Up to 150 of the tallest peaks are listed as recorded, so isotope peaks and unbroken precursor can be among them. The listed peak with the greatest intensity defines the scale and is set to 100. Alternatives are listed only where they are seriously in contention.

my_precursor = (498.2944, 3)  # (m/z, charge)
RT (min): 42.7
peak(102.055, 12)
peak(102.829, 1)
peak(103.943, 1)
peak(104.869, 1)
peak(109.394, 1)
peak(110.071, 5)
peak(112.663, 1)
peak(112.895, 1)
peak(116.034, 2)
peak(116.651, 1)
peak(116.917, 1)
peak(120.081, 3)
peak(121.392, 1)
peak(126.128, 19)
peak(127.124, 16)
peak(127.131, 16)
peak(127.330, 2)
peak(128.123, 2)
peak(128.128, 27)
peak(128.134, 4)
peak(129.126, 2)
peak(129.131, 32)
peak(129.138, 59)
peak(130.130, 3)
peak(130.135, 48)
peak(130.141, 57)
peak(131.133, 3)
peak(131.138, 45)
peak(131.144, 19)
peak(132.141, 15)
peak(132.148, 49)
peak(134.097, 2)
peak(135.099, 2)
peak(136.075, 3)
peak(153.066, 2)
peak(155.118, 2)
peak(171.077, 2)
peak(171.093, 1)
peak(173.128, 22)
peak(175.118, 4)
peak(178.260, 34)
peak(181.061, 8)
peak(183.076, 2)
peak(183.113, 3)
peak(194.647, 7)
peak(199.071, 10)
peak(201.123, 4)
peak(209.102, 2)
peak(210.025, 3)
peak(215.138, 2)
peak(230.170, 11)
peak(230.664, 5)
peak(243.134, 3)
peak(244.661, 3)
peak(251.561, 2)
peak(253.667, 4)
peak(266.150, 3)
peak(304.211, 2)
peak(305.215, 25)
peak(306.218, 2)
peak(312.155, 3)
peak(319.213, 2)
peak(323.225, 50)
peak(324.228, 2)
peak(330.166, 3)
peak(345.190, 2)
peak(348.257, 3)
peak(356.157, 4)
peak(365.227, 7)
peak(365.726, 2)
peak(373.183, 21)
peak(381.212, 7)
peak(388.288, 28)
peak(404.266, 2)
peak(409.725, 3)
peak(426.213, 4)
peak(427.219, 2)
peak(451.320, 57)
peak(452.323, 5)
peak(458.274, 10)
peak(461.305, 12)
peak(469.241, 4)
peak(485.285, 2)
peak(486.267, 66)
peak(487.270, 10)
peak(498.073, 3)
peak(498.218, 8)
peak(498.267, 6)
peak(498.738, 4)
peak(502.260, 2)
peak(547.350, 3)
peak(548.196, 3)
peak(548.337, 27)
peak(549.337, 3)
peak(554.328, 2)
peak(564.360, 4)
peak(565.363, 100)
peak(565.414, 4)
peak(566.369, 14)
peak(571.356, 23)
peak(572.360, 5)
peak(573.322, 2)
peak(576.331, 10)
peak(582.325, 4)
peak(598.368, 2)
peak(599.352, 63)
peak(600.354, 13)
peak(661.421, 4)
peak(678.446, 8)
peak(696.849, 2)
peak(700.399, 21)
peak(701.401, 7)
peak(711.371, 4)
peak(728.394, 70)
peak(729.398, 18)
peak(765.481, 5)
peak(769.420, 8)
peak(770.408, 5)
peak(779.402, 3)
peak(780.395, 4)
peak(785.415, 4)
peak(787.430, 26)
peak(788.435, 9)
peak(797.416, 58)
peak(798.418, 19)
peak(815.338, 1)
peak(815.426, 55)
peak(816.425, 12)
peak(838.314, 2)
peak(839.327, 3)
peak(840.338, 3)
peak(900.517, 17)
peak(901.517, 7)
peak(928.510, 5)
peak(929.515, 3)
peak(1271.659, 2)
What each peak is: 451.320 (y1+ +K[TMTpro]), 565.363 (y2+ +N), 678.446 (y3+ +L), 765.481 (y4+ +S), 373.183 (b3+ +RSE), 486.267 (b4+ +L), 599.352 (b5+ +L), 728.394 (b6+ +E), 815.426 (b7+ +S), 928.510 (b8+ +L), 547.350 (y2-H2O+), 548.337 (y2-NH3+), 661.421 (y3-NH3+), 356.157 (b3-NH3+), 469.241 (b4-NH3+), 582.325 (b5-NH3+), 711.371 (b6-NH3+), 797.416 (b7-H2O+), 345.190 (a3+), 458.274 (a4+), 571.356 (a5+), 700.399 (a6+), 787.430 (a7+), 900.517 (a8+), 173.128 (internal-SL-CO), 183.113 (internal-SL-H2O), 201.123 (internal-SL), 215.138 (internal-EL-CO), 243.134 (internal-EL), 312.155 (internal-SEL-H2O), 330.166 (internal-SEL), 102.055 (imm(E)), 305.215 (whole tag), 126.128 (reporter ion), 127.124 (reporter ion), 127.131 (reporter ion), 128.123 (reporter ion), 128.128 (reporter ion), 128.134 (reporter ion), 129.126 (reporter ion), 129.131 (reporter ion), 129.138 (reporter ion), 130.130 (reporter ion), 130.135 (reporter ion), 130.141 (reporter ion), 131.133 (reporter ion), 131.138 (reporter ion), 131.144 (reporter ion), 132.141 (reporter ion), 132.148 (reporter ion), 306.218 (whole tag M+1), 452.323 (y1+ M+1), 487.270 (b4+ M+1), 549.337 (y2-NH3+ M+1), 566.369 (y2+ M+1), 572.360 (a5+ M+1), 600.354 (b5+ M+1), 701.401 (a6+ M+1), 729.398 (b6+ M+1), 788.435 (a7+ M+1), 798.418 (b7-H2O+ M+1), 816.425 (b7+ M+1), 901.517 (a8+ M+1), 929.515 (b8+ M+1)
Call: RSELLESLNK[TMTpro], high, 99%
Mods: a TMTpro tag on K10
Formula: C58[13C]7H114N16[15N]2O21
Monoisotopic mass: 1491.8581 Da
Explained intensity: 78%
Source protein: Pregnancy zone protein (Pzp, Q61838)
Protein's organism: Mus musculus
Measured neutral mass: 1491.861 Da

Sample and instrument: organism=Mus musculus. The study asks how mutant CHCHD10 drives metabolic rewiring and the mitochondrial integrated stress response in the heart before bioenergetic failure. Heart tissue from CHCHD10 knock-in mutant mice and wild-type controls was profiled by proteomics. Experimental condition: material: heart. Protease: trypsin. Acquisition: HCD on Orbitrap Fusion Lumos.